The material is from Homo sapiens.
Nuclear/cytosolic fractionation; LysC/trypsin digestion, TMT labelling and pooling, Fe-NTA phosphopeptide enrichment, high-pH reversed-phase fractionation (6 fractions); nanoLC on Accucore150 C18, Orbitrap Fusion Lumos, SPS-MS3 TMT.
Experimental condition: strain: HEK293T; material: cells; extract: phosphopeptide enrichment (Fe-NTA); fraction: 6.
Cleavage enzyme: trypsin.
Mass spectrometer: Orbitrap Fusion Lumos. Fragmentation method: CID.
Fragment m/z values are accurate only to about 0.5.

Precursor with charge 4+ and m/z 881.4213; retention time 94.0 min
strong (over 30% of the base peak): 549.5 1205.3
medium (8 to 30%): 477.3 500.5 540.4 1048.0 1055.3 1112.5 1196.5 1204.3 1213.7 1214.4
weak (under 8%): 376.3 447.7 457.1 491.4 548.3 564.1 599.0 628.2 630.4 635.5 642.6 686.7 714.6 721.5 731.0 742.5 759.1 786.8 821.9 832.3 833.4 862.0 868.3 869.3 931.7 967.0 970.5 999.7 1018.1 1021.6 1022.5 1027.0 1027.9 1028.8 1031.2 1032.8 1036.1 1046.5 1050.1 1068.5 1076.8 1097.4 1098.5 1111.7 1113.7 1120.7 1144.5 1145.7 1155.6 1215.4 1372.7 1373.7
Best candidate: (+229.16)-LTALNDSSLDLSMDSDNSMSVPS(+79.97)PTSATK(+229.16)
Estimated confidence: 95%
Modified residues: a TMT 6/10/11-plex tag on the N-terminus, phosphorylation on S23 and a TMT 6/10/11-plex tag on K29; Mass error: +0.0 ppm; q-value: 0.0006; Source protein: Poly(A) polymerase alpha (PAPOLA, P51003); Protein's organism: Homo sapiens; Neutral mass: 3521.656 Da
Peak identities:
y1 +K(+229.16): 376.3
y2 +T: 477.3
y3 +A: 548.3
y4 +S: 635.5
y8: 1097.4
y8 2+: 549.5
y9 +V: 1196.5
y16 2+: 967.0
b5: 742.5
b9: 1144.5
b11 +DL: 1372.7
b18 2+: 1055.3
b19 2+ +M: 1120.7
b21 2+ +SV: 1213.7
y8-H3PO4: 999.7
y8-H3PO4 2+: 500.5
y8-H2O 2+: 540.4
y18-H3PO4 2+: 1027.0
y8 13C: 1098.5